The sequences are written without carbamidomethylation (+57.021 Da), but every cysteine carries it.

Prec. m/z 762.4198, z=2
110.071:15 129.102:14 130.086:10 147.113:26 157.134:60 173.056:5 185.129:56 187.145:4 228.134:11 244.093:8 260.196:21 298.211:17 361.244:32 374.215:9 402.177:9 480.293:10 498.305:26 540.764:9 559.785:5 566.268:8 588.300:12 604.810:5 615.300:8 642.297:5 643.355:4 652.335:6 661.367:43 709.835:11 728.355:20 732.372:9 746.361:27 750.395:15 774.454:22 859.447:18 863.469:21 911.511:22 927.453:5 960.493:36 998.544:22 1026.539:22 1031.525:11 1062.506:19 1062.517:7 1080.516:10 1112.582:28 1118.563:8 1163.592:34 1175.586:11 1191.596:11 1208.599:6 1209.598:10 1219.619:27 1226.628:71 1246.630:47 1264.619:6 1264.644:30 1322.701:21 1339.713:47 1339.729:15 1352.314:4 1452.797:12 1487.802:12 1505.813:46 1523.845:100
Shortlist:
- ALLNNSHIYHTIK (firm, 99%)
Elemental formula: C69H110N20O19
Precursor mass error: -0.4 ppm
Explained intensity: 60%
Bonds covered: 12 of 12
Protein: Dihydrolipoyl dehydrogenase (BJF96_g10033, A0A2J8D0L6)
Residues: 92-104
Species: Verticillium dahliae
Order not shown by the fragments: none
Fragment assignments: 110.071 = imm. H; 129.102 = y1-H2O; 130.086 = y1-NH3; 147.113 = y1; 157.134 = a2; 185.129 = b2; 228.134 = internal LN; 260.196 = y2; 298.211 = b3; 361.244 = y3; 402.177 = internal YHT; 480.293 = y4-H2O; 498.305 = y4; 604.810 = y10-H2O++; 643.355 = y5-H2O; 661.367 = y5; 732.372 = b7-H2O; 750.395 = b7; 774.454 = y6; 863.469 = b8; 911.511 = y7; 998.544 = y8; 1026.539 = b9; 1112.582 = y9; 1163.592 = b10; 1209.598 = y10-NH3; 1226.628 = y10; 1246.630 = b11-H2O; 1264.644 = b11; 1339.713 = y11; 1452.797 = y12

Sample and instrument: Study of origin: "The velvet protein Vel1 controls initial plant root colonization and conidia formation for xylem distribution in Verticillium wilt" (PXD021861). The sample analysed here came from Verticillium dahliae JR2. Proteolytic enzyme: trypsin. Recorded on Q Exactive HF. Fragments with a clear isotope pattern were recalculated as singly charged ions.